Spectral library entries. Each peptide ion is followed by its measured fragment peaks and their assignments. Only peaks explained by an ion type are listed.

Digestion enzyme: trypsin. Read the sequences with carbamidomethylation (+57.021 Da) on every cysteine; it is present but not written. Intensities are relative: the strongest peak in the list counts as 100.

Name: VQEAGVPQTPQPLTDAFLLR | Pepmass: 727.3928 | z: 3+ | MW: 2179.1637
(1045.610 100%) <y9+>
(1270.715 57%) <y11+>
(584.308 33%) <b6+>
(1596.859 33%) <y14+>
(619.390 27%) <y5+>
(485.241 21%) <b5+>
(835.468 19%) <y7+>
(357.183 12%) <b3+>
(1156.630 12%) <y10-NH3+>
(1371.755 12%) <y12+>
(734.415 12%) <y6+>
(948.542 10%) <y8+>
(635.856 10%) <y11++>
(677.391 5%) <y12-H2O++>
(910.469 5%) <b9+>
(1579.839 3%) <y14-NH3+>
Conf.: 0.99

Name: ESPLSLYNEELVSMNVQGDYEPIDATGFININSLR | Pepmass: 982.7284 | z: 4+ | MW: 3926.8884
(1033.584 100%) <y9+>
(716.405 75%) <y6+>
(1530.818 68%) <y14+>
(1320.687 62%) <y12+>
(1134.628 55%) <y10+>
(829.486 52%) <y7+>
(976.557 43%) <y8+>
(489.277 31%) <y4+>
(1162.527 29%) <b10+>
(1374.662 27%) <b12+>
(1205.660 26%) <y11+>
(602.365 25%) <y5+>
(1275.604 24%) <b11+>
(609.320 21%) <b6-H2O+>
(790.399 19%) <b7+>
(1512.795 18%) <y14-H2O+>
(627.333 18%) <b6+>
(1443.696 16%) <b13-H2O+>
(296.124 12%) <b3-H2O+>
(1257.602 12%) <b11-H2O+>
(478.231 11%) <SLYN internal>
(496.240 11%) <b5-H2O+>
(1302.692 10%) <y12-H2O+>
(1145.499 10%) <b10-NH3+>
(427.219 10%) <b4+>
(1461.687 9%) <b13+>
(699.381 9%) <y6-NH3+>
(1433.767 8%) <y13+>
(1117.587 8%) <y10-NH3+>
(1356.677 8%) <b12-H2O+>
(375.228 8%) <y3+>
(409.214 8%) <b4-H2O+>
(772.389 8%) <b7-H2O+>
(1144.519 7%) <b10-H2O+>
Conf.: 0.99

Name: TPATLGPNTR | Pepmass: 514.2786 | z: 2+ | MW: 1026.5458
(1027.552 100%) <prec+>
(829.448 37%) <y8+>
(544.283 36%) <y5+>
(758.411 32%) <y7+>
(657.372 22%) <y6+>
(463.759 10%) <y9++>
(487.261 9%) <y4+>
(270.147 9%) <b3+>
(252.131 6%) <b3-H2O+>
(484.273 6%) <b5+>
(371.198 6%) <b4+>
(353.185 5%) <b4-H2O+>
(466.262 5%) <b5-H2O+>
(470.236 3%) <y4-NH3+>
(454.759 3%) <y9-H2O++>
(541.302 2%) <b6+>
(926.494 2%) <y9+>
(343.196 2%) <a4+>
Conf.: 0.99